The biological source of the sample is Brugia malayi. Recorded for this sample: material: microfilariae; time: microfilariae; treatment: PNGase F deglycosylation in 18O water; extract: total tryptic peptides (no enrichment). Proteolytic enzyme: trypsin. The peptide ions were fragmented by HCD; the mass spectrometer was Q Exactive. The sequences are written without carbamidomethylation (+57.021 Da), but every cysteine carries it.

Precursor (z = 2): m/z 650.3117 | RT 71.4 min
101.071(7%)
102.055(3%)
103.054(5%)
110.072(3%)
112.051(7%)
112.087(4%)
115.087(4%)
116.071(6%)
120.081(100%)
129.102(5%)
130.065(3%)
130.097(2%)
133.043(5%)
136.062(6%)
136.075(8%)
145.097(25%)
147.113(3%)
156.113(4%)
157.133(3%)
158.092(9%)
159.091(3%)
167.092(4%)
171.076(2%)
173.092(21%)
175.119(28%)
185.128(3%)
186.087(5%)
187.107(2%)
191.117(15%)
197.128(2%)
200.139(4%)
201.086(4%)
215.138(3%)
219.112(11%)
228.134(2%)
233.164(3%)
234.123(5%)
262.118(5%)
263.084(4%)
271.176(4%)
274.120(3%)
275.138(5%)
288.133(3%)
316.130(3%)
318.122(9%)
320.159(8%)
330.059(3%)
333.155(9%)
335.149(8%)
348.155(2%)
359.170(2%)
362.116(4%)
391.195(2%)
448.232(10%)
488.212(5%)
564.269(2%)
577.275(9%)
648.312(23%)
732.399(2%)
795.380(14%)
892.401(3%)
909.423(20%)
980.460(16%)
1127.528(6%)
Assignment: TAFANFAEICR
Estimated confidence: 99%
Other possibilities: none in contention
Modifications: only the fixed ones
Mass error: +0.8 ppm
Backbone bonds with an ion: 9 of 10
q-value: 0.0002
From protein: Eukaryotic translation initiation factor 2 subunit 2 (Bma-iftb-1, A0A0K0JG92)
Protein positions: 133-143
Taxon: Brugia malayi
Assignments:
* 120.081 = immonium F
* 175.119 = y1
* 145.097 = a2
* 648.312 = y5
* 173.092 = b2
* 909.423 = y7
* 980.460 = y8
* 191.117 = int(AF-CO)
* 795.380 = y6
* 219.112 = int(AF)
* 448.232 = y3
* 333.155 = int(FAN)
* 577.275 = y4
* 318.122 = y2-NH3
* 158.092 = y1-NH3
* 320.159 = b3
* 335.149 = y2
* 1127.528 = y9
* 234.123 = int(NF-CO)
* 186.087 = int(AN)
* 262.118 = int(NF)
* 488.212 = b5-NH3
* 133.043 = immonium C(cam)
* 201.086 = int(AE)
* 112.087 = immonium R-NH3
* 102.055 = immonium E
* 892.401 = y7-NH3
* 274.120 = int(IC)
* 391.195 = b4
* 564.269 = y9++
* 348.155 = int(FAE)